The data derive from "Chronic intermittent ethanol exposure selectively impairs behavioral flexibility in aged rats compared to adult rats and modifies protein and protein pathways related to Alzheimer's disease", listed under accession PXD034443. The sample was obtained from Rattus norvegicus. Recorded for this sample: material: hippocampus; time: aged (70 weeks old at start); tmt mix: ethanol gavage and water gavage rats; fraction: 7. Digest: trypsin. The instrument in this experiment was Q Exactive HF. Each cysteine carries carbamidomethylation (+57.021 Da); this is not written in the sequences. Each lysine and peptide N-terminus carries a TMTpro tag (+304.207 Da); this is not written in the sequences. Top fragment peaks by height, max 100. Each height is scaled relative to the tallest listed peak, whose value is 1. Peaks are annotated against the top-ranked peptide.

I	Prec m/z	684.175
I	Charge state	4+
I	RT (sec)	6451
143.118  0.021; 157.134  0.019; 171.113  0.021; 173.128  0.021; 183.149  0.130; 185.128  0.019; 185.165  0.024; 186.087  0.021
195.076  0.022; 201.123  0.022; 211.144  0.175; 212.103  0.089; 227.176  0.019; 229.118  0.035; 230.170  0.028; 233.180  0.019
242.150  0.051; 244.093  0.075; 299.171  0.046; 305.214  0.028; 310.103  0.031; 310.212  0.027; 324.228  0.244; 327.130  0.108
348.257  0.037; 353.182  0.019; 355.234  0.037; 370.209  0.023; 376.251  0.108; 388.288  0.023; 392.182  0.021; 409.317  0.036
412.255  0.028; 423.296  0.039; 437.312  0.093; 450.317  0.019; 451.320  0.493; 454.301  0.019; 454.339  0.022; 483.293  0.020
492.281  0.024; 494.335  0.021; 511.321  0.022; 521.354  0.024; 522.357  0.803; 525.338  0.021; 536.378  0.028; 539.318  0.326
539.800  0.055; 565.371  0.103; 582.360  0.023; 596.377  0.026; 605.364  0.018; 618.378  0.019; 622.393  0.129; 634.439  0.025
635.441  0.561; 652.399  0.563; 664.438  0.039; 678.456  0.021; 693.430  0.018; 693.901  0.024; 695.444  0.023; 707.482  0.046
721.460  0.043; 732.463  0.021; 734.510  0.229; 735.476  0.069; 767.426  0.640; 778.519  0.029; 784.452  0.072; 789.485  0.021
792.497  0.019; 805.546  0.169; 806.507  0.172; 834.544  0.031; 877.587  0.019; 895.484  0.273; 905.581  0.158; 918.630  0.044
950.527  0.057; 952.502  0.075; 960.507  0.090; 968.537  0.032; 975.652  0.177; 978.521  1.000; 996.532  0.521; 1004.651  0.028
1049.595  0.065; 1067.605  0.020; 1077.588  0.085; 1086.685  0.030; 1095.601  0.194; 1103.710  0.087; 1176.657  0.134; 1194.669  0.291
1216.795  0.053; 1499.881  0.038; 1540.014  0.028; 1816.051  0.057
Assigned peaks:
| m/z | ion |
|---|---|
| 143.118 | int(GL-CO) |
| 157.134 | int(LA-CO) |
| 171.113 | int(GL) |
| 173.128 | int(TV-CO) |
| 183.149 | int(PI-CO) |
| 185.128 | int(LA) |
| 186.087 | int(QG) |
| 201.123 | int(TV) |
| 211.144 | int(PI) |
| 227.176 | int(IL) |
| 229.118 | int(LD) |
| 242.150 | int(LQ) |
| 244.093 | int(DQ) |
| 299.171 | int(LQG) |
| 305.214 | intact tag |
| 310.212 | int(VPI) |
| 324.228 | int(PIL) |
| 348.257 | a1+ |
| 355.234 | int(LLQ) |
| 370.209 | int(QGLA) |
| 376.251 | b1+ |
| 392.182 | int(YLD) |
| 412.255 | int(LLQG) |
| 423.296 | int(VPIL) |
| 437.312 | int(PILL) |
| 451.320 | y1+ |
| 511.321 | a2+ |
| 522.357 | y2+ |
| 539.318 | b2+ |
| 565.371 | int(PILLQ) |
| 622.393 | int(PILLQG) |
| 635.441 | y3+ |
| 652.399 | b3+ |
| 734.510 | y4+ |
| 767.426 | b4+ |
| 805.546 | y5+ |
| 895.484 | b5+ |
| 918.630 | y6+ |
| 968.537 | a6+ |
| 975.652 | y7+ |
| 978.521 | b6-H2O+ |
| 996.532 | b6+ |
| 1067.605 | a7+ |
| 1077.588 | b7-H2O+ |
| 1086.685 | y8-NH3+ |
| 1095.601 | b7+ |
| 1103.710 | y8+ |
| 1176.657 | b8-H2O+ |
| 1194.669 | b8+ |
| 1216.795 | y9+ |
| 1499.881 | b11-H2O+ |
| 1540.014 | y12+ |
| 1816.051 | b14+ |
Putative IDs:
1. AYLDQTVVPILLQGLAVLAK (confidence 99%)
PTMs: only the fixed ones
Chemical formula: C116[13C]14H219N25[15N]4O33
Calculated monoisotopic mass: 2732.6701 Da
Share of listed intensity explained: 82%
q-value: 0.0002
From protein: Protein dpy-30 homolog (Dpy30, Q8K3E7)
Location: 55-74
Precursor neutral mass: 2732.671 Da